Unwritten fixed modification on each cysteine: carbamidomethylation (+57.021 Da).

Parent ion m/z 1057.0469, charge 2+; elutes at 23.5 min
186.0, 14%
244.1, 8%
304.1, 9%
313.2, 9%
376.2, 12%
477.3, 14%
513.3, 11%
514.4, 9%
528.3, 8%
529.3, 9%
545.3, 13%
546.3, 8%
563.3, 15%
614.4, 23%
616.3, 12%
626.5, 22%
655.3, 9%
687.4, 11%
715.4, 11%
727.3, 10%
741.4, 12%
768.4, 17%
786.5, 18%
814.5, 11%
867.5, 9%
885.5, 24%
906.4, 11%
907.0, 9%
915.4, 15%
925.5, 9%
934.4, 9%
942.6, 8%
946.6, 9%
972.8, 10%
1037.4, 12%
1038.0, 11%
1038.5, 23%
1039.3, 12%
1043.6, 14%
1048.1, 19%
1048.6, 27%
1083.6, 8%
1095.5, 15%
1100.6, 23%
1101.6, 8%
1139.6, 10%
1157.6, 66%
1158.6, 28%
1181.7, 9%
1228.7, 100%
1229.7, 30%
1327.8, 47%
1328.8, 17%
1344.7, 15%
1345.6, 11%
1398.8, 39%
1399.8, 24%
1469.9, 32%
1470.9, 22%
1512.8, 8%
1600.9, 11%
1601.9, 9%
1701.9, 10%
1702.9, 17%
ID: VAIQTMAAVAGGTQSLHTNSR
P(correct): 0.99
PTMs: none
Mass error: +2.2 ppm
Intensity explained: 68%
Source protein: Methylmalonyl-CoA mutase, large subunit (Nmar_0954, A9A2D9)
Residues: 323-343
Organism: Nitrosopumilus maritimus
Precursor neutral mass: 2112.079 Da
Residues the ladder does not order: V1-Q4, N19-R21
Labelled peaks:
| m/z | ion |
|---|---|
| 376.2 | y3 |
| 477.3 | y4 |
| 614.4 | y5 |
| 727.3 | y6 |
| 814.5 | y7 |
| 942.6 | y8 |
| 1043.6 | y9 |
| 1100.6 | y10 |
| 1157.6 | y11 |
| 1228.7 | y12 |
| 1327.8 | y13 |
| 1398.8 | y14 |
| 1469.9 | y15 |
| 1600.9 | y16 |
| 1701.9 | y17 |
| 513.3 | b5 |
| 715.4 | b7 |
| 786.5 | b8 |
| 885.5 | b9 |
| 925.5 | y8-NH3 |
| 1083.6 | y10-NH3 |
| 1139.6 | y11-H2O |
| 626.5 | b6-H2O |
| 768.4 | b8-H2O |
| 867.5 | b9-H2O |
| 616.3 | a6 |
| 687.4 | a7 |
| 1048.1 | precursor-H2O++ |
| 1101.6 | y10 iso1 |
| 1158.6 | y11 iso1 |
| 1229.7 | y12 iso1 |
| 1328.8 | y13 iso1 |
| 1399.8 | y14 iso1 |
| 1470.9 | y15 iso1 |
| 1601.9 | y16 iso1 |

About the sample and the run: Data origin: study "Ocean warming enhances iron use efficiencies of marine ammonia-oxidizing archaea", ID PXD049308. The material is from Nitrosopumilus maritimus SCM1. Conditions of this sample: strain: SCM1; material: whole cells; medium: trace metal clean medium with 1 mM ammonia. Digestion enzyme: trypsin. The instrument used was Orbitrap Fusion. Fragment m/z values are accurate only to about 0.5.